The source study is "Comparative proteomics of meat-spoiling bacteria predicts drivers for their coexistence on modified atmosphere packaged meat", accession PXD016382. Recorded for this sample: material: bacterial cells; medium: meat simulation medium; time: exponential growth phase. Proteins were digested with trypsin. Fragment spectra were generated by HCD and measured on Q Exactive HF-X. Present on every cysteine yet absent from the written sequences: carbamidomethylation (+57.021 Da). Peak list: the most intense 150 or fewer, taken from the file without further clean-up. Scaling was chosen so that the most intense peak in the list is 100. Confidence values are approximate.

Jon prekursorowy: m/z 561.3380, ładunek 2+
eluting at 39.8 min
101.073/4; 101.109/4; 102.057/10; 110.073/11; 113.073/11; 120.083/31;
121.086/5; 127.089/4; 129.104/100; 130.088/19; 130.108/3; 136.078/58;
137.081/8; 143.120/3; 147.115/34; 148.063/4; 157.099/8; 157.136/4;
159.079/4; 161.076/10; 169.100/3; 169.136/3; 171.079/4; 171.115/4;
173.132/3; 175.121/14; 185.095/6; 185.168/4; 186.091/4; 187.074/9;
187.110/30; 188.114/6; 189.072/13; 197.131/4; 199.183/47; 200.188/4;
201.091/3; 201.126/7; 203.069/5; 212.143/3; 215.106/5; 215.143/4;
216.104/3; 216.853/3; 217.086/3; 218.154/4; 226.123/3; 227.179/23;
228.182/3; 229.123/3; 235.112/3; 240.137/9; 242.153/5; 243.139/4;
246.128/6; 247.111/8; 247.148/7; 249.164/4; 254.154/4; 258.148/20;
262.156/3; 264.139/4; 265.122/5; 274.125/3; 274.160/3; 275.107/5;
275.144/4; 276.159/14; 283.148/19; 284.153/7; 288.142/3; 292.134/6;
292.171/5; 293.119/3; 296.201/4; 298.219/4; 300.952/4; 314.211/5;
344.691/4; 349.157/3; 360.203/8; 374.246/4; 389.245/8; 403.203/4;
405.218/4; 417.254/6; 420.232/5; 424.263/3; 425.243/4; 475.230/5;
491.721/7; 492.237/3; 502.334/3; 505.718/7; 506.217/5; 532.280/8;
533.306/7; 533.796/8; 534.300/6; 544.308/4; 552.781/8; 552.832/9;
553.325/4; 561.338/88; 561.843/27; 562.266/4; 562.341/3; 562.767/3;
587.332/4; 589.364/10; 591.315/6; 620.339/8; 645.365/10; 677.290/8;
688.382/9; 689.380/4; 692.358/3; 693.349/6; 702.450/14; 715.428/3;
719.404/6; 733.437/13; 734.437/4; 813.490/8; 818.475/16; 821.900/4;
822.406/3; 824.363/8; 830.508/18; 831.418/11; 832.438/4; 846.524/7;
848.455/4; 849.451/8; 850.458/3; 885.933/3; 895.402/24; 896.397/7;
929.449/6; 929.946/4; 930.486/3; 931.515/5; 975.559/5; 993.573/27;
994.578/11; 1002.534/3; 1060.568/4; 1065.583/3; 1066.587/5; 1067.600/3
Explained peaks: 101.073 is Q immonium; 101.109 is a1+; 102.057 is E immonium; 129.104 is y1-H2O+; 130.088 is y1-NH3+; 130.108 is y1-H2O+ isotope; 136.078 is Y immonium; 137.081 is Y immonium isotope; 147.115 is y1+; 258.148 is y2-H2O+; 274.160 is b2-H2O+; 275.144 is b2-NH3+; 276.159 is y2+; 292.171 is b2+; 296.201 is internal LSL-H2O; 314.211 is internal LSL; 389.245 is y3+; 403.203 is b3-NH3+; 405.218 is internal YQL; 420.232 is b3+; 502.334 is y4+; 533.306 is b4+; 552.832 is precursor-NH3++; 561.338 is precursor++; 561.843 is precursor++ isotope; 562.341 is precursor++ 2nd isotope; 589.364 is y5+; 620.339 is b5+; 702.450 is y6+; 715.428 is b6-H2O+; 733.437 is b6+; 734.437 is b6+ isotope; 813.490 is y7-NH3+; 830.508 is y7+; 846.524 is b7+; 975.559 is b8+; 993.573 is y8+; 994.578 is y8+ isotope
Shortlist:
* KYQLSLIEK	0.99
Modified residues: none
Molecular formula: C52H88N12O15
Intensity explained: 44%
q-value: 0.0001
Neutral mass: 1120.661 Da
Apparently also in the isolation window: LIAFSDDGQR/2 at m/z 561.29, with 175.121 is y1+; 227.179 is b2+; 298.219 is b3+; 360.203 is y3+; 475.230 is y4+; 677.290 is y6+; 824.363 is y7+; 895.402 is y8+